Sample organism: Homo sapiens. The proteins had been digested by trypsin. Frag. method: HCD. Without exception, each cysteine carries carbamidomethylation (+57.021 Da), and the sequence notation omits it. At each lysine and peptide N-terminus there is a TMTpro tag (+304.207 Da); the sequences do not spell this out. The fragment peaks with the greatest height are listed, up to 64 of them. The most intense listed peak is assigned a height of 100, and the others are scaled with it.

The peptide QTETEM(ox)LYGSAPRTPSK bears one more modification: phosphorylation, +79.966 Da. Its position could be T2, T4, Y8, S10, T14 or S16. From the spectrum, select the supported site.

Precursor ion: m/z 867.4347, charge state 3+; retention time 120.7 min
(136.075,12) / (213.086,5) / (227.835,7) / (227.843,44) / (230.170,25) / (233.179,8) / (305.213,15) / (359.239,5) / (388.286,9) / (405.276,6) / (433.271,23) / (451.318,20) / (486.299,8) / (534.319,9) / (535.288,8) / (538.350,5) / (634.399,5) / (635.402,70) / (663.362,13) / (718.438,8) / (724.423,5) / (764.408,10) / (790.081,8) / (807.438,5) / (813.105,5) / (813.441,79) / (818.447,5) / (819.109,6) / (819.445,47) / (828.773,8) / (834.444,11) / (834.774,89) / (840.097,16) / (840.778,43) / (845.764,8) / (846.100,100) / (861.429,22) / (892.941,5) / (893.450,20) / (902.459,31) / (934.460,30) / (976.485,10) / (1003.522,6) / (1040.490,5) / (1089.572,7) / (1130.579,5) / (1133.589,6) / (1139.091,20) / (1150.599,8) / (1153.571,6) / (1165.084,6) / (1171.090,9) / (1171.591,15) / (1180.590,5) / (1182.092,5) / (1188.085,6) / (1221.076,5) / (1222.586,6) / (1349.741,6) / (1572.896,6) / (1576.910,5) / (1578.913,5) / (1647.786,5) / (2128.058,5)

The signal assigned to y2 at 538.350 and y3 at 635.402 is compatible with T14 and not with S16. T14 fits y6 2+ at 535.288 and b13 2+ at 892.941; the alternative, S10, fails to. There is a fit between y6 2+ at 535.288 and b13 2+ at 892.941 and T14, and none between y6 2+ at 535.288 and b13 2+ at 892.941 and Y8. Result: site T14, QTETEM(ox)LYGSAPRT(ph)PSK.

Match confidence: 0.99
Explained peaks: Imm-Y (136.075) | cleaved tag (305.213) | a1 (405.276) | b1 (433.271) | y1 (451.318) | y6-H3PO4 2+ (486.299) | b2 (534.319) | y6 2+ (535.288) | y2 (538.350) | y3 (635.402) | b3 (663.362) | y4-H3PO4 (718.438) | b4 (764.408) | parent-H3PO4 3+ (834.774) | parent-CH4SO 3+ (846.100) | parent-H2O 3+ (861.429) | b13 2+ (892.941) | b5 (893.450) | b14-H3PO4 2+ (934.460) | b6-CH4SO (976.485) | b6 (1040.490) | b7-CH4SO (1089.572) | b7 (1153.571) | y10-H3PO4 (1349.741)